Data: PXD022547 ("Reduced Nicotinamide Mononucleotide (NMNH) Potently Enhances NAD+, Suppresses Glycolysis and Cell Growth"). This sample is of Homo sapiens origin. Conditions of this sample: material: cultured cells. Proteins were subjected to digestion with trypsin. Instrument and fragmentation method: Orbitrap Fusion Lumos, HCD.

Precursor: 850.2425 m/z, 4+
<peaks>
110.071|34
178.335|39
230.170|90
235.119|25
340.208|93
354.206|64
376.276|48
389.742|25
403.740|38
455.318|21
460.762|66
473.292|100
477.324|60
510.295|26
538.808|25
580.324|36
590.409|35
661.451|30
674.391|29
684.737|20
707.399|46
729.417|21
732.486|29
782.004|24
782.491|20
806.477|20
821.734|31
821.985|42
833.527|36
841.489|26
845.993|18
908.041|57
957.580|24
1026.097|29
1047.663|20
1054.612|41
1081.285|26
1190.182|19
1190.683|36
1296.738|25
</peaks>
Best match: DK[TMT6plex]PHVNVGTIGHVDHGK[TMT6plex]TTLTAAITK[TMT6plex]
Chance of being right: 0.98
Calculated monoisotopic mass: 3396.9450 Da
Precursor mass error: -1.2 ppm
Share of listed intensity explained: 77%
Backbone bonds with an ion: 18 of 25
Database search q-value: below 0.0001
Protein's organism: Homo sapiens
Neutral mass: 3396.941 Da
Assigned peaks:
- 376.276: y(1)
- 477.324: y(2)
- 590.409: y(3)
- 661.451: y(4)
- 732.486: y(5)
- 833.527: y(6)
- 1047.663: y(8)
- 782.004: y(11)++
- 908.041: y(13)++
- 957.580: y(14)++
- 1026.097: y(15)++
- 1054.612: y(16)++
- 1190.182: y(19)++
- 1296.738: y(21)++
- 473.292: b(2)
- 707.399: b(4)
- 354.206: b(4)++
- 806.477: b(5)
- 403.740: b(5)++
- 460.762: b(6)++
- 510.295: b(7)++
- 538.808: b(8)++
- 674.391: b(11)++
- 580.324: b(9)-H2O++
- 845.993: precursor-NH3++++
- 235.119: int PH
- 455.318: int K[TMT6plex]P
- 110.071: Imm-H
- 230.170: cleaved tag
- 1190.683: y(19)++ isotope